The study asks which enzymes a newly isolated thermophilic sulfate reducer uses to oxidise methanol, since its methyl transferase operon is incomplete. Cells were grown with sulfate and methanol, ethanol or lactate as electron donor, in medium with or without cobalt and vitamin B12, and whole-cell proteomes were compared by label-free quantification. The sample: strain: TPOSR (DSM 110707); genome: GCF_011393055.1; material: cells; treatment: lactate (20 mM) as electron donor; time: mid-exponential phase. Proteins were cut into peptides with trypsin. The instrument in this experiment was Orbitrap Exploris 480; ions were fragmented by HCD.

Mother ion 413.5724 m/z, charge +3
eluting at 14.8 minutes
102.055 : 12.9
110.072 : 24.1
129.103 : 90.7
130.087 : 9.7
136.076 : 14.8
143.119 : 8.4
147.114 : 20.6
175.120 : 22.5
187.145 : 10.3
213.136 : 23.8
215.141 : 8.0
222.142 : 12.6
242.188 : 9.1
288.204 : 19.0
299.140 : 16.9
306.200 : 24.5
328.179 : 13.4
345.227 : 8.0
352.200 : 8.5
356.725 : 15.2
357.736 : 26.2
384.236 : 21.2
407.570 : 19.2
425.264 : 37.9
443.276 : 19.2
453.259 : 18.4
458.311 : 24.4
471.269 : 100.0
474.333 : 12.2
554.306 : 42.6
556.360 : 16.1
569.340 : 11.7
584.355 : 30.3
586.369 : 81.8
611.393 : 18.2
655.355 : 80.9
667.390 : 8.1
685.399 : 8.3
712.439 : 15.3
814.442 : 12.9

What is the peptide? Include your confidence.
* RINSLTEHLR, probability 0.99

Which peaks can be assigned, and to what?
102.055 (Imm-E); 110.072 (Imm-H); 175.120 (y1); 187.145 (int. LT-CO); 213.136 (y3++); 215.141 (int. LT); 288.204 (y2); 328.179 (y5++); 384.236 (b3); 407.570 (p-H2O+++); 425.264 (y3); 443.276 (a4); 453.259 (b4-H2O); 471.269 (b4); 554.306 (y4); 556.360 (a5); 584.355 (b5); 655.355 (y5); 667.390 (b6-H2O); 685.399 (b6); 814.442 (b7)

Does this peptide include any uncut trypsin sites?
1 left uncut: after R1.

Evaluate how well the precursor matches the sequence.
Computed m/z 413.5703, giving +5.0 ppm error.